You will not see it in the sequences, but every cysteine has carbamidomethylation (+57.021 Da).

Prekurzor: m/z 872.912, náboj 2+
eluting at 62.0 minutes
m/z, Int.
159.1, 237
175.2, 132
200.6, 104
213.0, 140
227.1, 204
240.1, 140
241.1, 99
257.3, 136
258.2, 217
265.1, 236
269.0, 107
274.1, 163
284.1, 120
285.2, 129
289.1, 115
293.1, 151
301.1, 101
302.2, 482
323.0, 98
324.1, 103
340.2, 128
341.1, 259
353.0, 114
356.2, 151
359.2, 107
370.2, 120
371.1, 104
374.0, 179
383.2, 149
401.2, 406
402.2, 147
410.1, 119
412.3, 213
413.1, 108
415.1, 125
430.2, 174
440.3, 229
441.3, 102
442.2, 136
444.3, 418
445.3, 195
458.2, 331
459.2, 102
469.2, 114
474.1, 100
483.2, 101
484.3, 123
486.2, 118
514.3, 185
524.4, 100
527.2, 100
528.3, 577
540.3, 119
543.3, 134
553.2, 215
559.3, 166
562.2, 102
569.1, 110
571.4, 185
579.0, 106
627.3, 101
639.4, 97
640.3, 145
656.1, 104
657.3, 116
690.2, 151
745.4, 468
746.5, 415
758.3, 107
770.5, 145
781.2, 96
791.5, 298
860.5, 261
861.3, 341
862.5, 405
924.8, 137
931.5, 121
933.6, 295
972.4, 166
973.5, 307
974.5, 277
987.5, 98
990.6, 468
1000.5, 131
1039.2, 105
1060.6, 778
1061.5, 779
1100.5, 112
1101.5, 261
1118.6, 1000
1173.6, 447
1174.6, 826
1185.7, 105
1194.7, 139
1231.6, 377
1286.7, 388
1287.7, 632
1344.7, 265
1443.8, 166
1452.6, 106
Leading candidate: YEEENFYLEPYLK[Label:13C(6)15N(2)]
Estimated confidence: 0.80
Measured neutral mass: 1743.809 Da
Peak assignments: 265.1 (a2), 293.1 (b2), 528.3 (y4), 640.3 (y5-NH3), 657.3 (y5), 770.5 (y6), 791.5 (y12++), 933.6 (y7), 1194.7 (y9), 1452.6 (y11)

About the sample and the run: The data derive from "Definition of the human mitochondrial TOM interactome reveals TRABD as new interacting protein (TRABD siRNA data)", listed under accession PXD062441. The biological source of the sample is Homo sapiens. Recorded for this sample: strain: HEK293 Flp-In T-REx; material: whole cell lysate; medium: SILAC DMEM high glucose with 10% dialyzed FBS; time: 72 h after siRNA transfection; silac mix: TRABD siRNA versus non-targeting siRNA. Peptides were generated by digestion with trypsin. Acquired on Orbitrap Ascend with HCD. Fragment masses are of low resolution, good to about 0.5 m/z.